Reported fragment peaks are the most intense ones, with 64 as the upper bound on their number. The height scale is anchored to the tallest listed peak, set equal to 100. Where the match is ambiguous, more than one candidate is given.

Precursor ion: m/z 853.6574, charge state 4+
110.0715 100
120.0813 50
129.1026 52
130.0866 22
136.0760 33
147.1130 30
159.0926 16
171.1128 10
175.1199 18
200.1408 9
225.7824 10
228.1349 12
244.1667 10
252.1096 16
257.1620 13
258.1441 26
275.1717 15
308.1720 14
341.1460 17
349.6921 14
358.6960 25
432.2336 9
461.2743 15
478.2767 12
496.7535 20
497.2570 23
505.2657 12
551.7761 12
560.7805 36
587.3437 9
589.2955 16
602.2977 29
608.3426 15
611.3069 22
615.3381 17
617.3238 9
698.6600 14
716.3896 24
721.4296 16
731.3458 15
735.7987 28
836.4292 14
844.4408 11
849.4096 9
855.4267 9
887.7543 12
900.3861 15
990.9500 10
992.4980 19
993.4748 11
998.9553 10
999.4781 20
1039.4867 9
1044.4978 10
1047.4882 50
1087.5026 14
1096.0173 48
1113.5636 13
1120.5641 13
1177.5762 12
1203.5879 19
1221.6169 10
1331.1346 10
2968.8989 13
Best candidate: HNLLHTFEQTPPPENYNHENYDIFSVQK 0.99
Molecular formula: C154H219N41O48 | Monoisotopic mass: 3410.5956 Da | Precursor error: +1.4 ppm | Backbone bonds with an ion: 16 of 27 | Observed mass: 3410.600 Da
Interpreted peaks:
| m/z | ion |
|---|---|
| 147.1130 | y1+ |
| 275.1717 | y2+ |
| 461.2743 | y4+ |
| 608.3426 | y5+ |
| 721.4296 | y6+ |
| 1113.5636 | y9+ |
| 998.9553 | y16++ |
| 1047.4882 | y17++ |
| 698.6600 | y17+++ |
| 1096.0173 | y18++ |
| 252.1096 | b2+ |
| 478.2767 | b4+ |
| 615.3381 | b5+ |
| 308.1720 | b5++ |
| 716.3896 | b6+ |
| 358.6960 | b6++ |
| 432.2336 | b7++ |
| 992.4980 | b8+ |
| 496.7535 | b8++ |
| 1120.5641 | b9+ |
| 560.7805 | b9++ |
| 1221.6169 | b10+ |
| 611.3069 | b10++ |
| 129.1026 | y1-H2O+ |
| 130.0866 | y1-NH3+ |
| 257.1620 | y2-H2O+ |
| 258.1441 | y2-NH3+ |
| 1087.5026 | y18-NH3++ |
| 349.6921 | b6-H2O++ |
| 551.7761 | b9-H2O++ |
| 1203.5879 | b10-H2O+ |
| 602.2977 | b10-H2O++ |
| 587.3437 | a5+ |
| 849.4096 | precursor-NH3++++ |
| 200.1408 | internal-NL-CO |
| 228.1349 | internal-NL |
| 341.1460 | internal-PEN |
| 110.0715 | H immonium |
| 120.0813 | F immonium |
| 136.0760 | Y immonium |
| 497.2570 | b8++ isotope |

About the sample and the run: Proteolytic enzyme: trypsin. Fragmentation mode: HCD.